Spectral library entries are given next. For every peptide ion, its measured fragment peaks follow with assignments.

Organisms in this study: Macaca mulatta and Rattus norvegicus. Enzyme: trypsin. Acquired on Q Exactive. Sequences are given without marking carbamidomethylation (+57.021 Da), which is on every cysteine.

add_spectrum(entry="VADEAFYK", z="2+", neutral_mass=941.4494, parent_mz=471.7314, ms2=[(70.066, 189), (72.081, 1000, "Imm-V"), (74.060, 16), (84.045, 46, "Imm-E-H2O"), (84.081, 135, "Imm-K-NH3"), (86.097, 285), (97.486, 39), (101.071, 38), (102.055, 52, "Imm-E"), (104.053, 58), (110.071, 141), (120.081, 64, "Imm-F"), (123.080, 14), (129.102, 194, "y1-H2O"), (130.086, 56, "y1-NH3"), (136.076, 99, "Imm-Y"), (137.009, 19), (139.021, 19), (143.118, 281, "a2"), (147.112, 123, "y1"), (155.081, 17), (159.076, 20, "internal AD-CO"), (165.040, 18), (169.133, 16), (171.112, 147, "b2"), (175.118, 113), (185.164, 13), (187.071, 13, "internal AD"), (187.144, 38), (197.128, 18), (199.180, 44), (201.123, 13), (226.119, 14), (228.111, 13), (244.165, 65), (245.076, 22, "internal DE"), (273.132, 17), (274.185, 20), (284.100, 16), (286.139, 17, "b3"), (292.166, 15, "y2-H2O"), (301.129, 64), (310.175, 126, "y2"), (316.113, 106, "internal ADE"), (323.146, 42), (337.124, 33), (337.161, 16), (343.209, 14), (382.177, 13, "internal AFY"), (387.149, 19, "internal ADEA"), (409.122, 65), (435.102, 22), (442.274, 55), (453.115, 42), (455.258, 40), (457.241, 50, "y3"), (463.184, 19, "internal DEAF"), (528.280, 43, "y4"), (534.213, 15), (588.308, 22), (657.321, 62, "y5"), (747.445, 62), (772.346, 152, "y6"), (843.380, 141, "y7")])
Chance of being right: 99%

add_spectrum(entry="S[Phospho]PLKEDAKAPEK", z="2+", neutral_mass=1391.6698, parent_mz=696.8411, ms2=[(102.055, 17, "Imm-E"), (129.102, 162, "y1-H2O"), (130.086, 36, "y1-NH3"), (136.062, 21), (139.086, 16), (147.113, 53, "y1"), (157.097, 17), (167.081, 19, "b2-H3PO4"), (171.112, 16), (175.119, 23), (185.091, 23), (198.124, 34), (199.107, 18), (203.066, 21), (204.134, 33), (216.133, 79), (240.134, 17), (246.181, 25), (255.145, 16), (272.171, 272), (280.165, 133, "b3-H3PO4"), (285.155, 32), (314.098, 23), (324.166, 52), (333.176, 21), (341.190, 14), (373.207, 94, "y3"), (378.141, 23, "b3"), (408.260, 15, "b4-H3PO4"), (444.247, 28, "y4"), (469.241, 16), (495.292, 15), (496.237, 34), (508.272, 29, "y9++"), (555.267, 24), (568.297, 40), (580.299, 27), (587.260, 14), (597.301, 16), (598.308, 1000), (613.342, 21, "y11++"), (616.323, 44), (638.847, 25), (639.345, 44), (639.839, 15), (643.357, 22), (647.851, 190, "p-H3PO4++"), (676.296, 50), (687.834, 15, "p-H2O++"), (734.318, 17), (758.404, 16, "y7"), (799.382, 158), (808.360, 14), (809.361, 16), (887.445, 38, "y8"), (904.483, 18), (913.363, 27), (922.497, 24, "b9-H3PO4"), (933.427, 16), (1009.516, 48), (1015.534, 78, "y9"), (1016.565, 28), (1038.443, 42), (1078.533, 36)])
Chance of being right: 99%